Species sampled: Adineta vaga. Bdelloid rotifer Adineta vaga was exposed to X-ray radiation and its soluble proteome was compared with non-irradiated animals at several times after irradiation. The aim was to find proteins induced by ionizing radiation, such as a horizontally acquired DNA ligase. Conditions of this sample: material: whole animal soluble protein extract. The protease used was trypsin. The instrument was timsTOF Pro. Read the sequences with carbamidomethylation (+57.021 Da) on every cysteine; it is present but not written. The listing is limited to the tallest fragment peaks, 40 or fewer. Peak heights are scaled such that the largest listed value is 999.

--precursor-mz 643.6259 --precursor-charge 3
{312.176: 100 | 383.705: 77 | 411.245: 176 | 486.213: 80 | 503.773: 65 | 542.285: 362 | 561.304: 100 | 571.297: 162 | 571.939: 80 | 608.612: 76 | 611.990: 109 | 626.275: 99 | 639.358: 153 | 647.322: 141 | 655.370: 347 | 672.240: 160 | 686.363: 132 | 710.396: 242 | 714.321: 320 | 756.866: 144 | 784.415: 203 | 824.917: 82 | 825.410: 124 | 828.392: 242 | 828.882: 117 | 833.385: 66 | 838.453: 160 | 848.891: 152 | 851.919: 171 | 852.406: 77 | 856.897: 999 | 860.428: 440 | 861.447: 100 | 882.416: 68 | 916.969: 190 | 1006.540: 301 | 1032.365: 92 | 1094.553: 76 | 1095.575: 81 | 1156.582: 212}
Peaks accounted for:
| m/z | ion |
|---|---|
| 312.176 | y2 |
| 383.705 | y6-H2O++ |
| 411.245 | y3 |
| 542.285 | y4 |
| 647.322 | y11++ |
| 655.370 | y5 |
| 784.415 | y6 |
| 828.392 | y15++ |
| 856.897 | y16++ |
| 1032.365 | b11 |
| 1156.582 | y10 |
Putative peptide: SEGGSSMHDGSIELMVHR, 0.99
Modifications: none; Chemical formula: C77H125N25O29S2; Monoisotopic mass: 1927.8516 Da; Intensity explained: 42%; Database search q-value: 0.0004; Order taken from the database: S1-E2, G4-M7, D9-S11, H17-R18